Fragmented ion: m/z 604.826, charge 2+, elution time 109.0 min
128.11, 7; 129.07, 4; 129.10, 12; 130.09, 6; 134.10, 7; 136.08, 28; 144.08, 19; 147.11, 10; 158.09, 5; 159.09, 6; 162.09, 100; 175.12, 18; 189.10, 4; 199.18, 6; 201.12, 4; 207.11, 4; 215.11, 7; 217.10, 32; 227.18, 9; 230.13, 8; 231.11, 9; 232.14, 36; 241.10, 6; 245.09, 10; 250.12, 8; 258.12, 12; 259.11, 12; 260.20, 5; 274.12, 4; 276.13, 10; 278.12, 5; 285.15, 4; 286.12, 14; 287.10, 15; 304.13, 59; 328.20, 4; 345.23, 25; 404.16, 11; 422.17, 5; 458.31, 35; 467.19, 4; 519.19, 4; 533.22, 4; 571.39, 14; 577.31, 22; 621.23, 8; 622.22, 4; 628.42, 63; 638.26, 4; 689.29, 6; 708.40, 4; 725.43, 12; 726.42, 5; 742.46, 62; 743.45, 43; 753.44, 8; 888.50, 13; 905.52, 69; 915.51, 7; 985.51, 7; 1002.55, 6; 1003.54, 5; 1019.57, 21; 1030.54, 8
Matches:
- [Acetyl]-FNYNGLLIGR	0.80
Ions assigned:
- 136.08: imm. Y
- 158.09: y1-NH3
- 162.09: a1
- 175.12: y1
- 199.18: internal LL-CO
- 215.11: y2-NH3
- 227.18: internal LL
- 232.14: y2
- 250.12: internal NY-CO
- 276.13: a2
- 278.12: internal NY
- 285.15: internal NGL
- 286.12: b2-H2O
- 287.10: b2-NH3
- 304.13: b2
- 328.20: y3-NH3
- 345.23: y3
- 458.31: y4
- 467.19: b3
- 571.39: y5
- 621.23: b5-NH3
- 628.42: y6
- 638.26: b5
- 725.43: y7-NH3
- 742.46: y7
- 888.50: y8-NH3
- 905.52: y8
- 1019.57: y9

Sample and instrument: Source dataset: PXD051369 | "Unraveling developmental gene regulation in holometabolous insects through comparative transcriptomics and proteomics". Sample organism: Bombyx mori. Sample conditions: material: whole animal; time: pupa, day 3 post-pupation; stage: pupa. The proteins had been digested by trypsin. Recorded with HCD fragmentation (instrument: Orbitrap Exploris 480).